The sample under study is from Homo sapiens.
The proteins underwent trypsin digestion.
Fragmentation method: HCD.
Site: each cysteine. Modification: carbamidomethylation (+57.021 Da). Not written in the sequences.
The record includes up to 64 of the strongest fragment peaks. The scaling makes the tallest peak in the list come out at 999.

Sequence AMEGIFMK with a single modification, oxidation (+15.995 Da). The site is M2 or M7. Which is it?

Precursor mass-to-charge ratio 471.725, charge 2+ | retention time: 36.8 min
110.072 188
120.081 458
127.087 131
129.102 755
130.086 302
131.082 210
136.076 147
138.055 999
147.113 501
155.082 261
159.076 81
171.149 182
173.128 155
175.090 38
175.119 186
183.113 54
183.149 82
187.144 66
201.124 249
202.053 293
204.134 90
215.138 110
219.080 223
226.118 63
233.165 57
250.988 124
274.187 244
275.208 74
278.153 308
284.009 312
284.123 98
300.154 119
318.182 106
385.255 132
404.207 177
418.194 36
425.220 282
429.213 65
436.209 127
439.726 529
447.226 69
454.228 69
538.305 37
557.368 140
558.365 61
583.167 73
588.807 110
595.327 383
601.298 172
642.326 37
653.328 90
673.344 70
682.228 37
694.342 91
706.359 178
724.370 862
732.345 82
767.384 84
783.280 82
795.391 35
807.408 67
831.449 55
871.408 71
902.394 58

y2 at 278.153, y5 at 595.327 and y6 at 724.370 can be explained by M2 but not by M7. The answer is M2, corresponding to AM(+15.99)EGIFMK.

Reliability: confident, 99%
Interpreted peaks:
immonium F	120.081
y1-H2O	129.102
y1-NH3	130.086
y1	147.113
b2-CH4SO	155.082
b2	219.080
y2	278.153
b3-CH4SO	284.123
int. EGI	300.154
int. GIF	318.182
y7-CH4SO^2+	404.207
y3	425.220
y7^2+	436.209
p-CH4SO^2+	439.726
int. EGIF	447.226
b5-CH4SO	454.228
y4	538.305
y5	595.327
b6-CH4SO	601.298
y6-H2O	706.359
y6	724.370
y7-CH4SO	807.408
y7	871.408